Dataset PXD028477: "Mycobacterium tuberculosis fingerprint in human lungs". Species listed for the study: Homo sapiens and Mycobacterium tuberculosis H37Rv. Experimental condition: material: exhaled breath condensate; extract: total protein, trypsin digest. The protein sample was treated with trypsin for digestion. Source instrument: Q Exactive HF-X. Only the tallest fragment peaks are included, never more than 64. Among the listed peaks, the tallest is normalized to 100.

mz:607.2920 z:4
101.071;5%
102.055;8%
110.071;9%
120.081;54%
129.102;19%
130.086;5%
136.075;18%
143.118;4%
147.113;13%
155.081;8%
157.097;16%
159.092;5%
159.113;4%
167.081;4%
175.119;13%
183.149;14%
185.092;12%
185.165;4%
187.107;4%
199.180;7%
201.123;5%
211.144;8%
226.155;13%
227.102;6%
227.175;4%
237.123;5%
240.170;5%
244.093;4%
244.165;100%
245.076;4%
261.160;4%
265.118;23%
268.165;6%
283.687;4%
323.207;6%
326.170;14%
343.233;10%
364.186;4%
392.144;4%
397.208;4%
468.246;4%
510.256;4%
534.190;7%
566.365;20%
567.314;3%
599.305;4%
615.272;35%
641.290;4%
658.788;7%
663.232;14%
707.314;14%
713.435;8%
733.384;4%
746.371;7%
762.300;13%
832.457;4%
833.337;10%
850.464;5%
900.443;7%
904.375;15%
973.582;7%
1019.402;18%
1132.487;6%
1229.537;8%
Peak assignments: 175.12 (y(1) +R) | 534.19 (y(3) +C(+119.00)H) | 663.23 (y(4) +E) | 762.30 (y(5) +V) | 833.34 (y(6) +A) | 904.38 (y(7) +A) | 1019.40 (y(8) +D) | 1132.49 (y(9) +L) | 1229.54 (y(10) +P) | 615.27 (y(10)²⁺) | 658.79 (y(11)²⁺ +S) | 707.31 (y(12)²⁺ +P) | 227.18 (b(2) +LL) | 599.31 (b(5) +QDE) | 746.37 (b(6) +F) | 900.44 (b(8) +PG) | 199.18 (a(2)) | 268.17 (internal-PGI) | 326.17 (internal-PLD) | 392.14 (internal-DEF) | 397.21 (internal-PLDA) | 468.25 (internal-PLDAA) | 510.26 (internal-PSPLD) | 567.31 (internal-PLDAAV) | 101.07 (imm(Q)) | 102.06 (imm(E)) | 110.07 (imm(H)) | 120.08 (imm(F))
Peptide call: LLQDEFPGIPSPLDAAVEC(+119.00)HR
Estimated confidence: high
Modified residues: cysteinylation on C19
Precursor error: -0.7 ppm
Intensity explained: 45%
Backbone bonds with an ion: 15 of 20
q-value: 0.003
Protein: Hemopexin (HPX, P02790)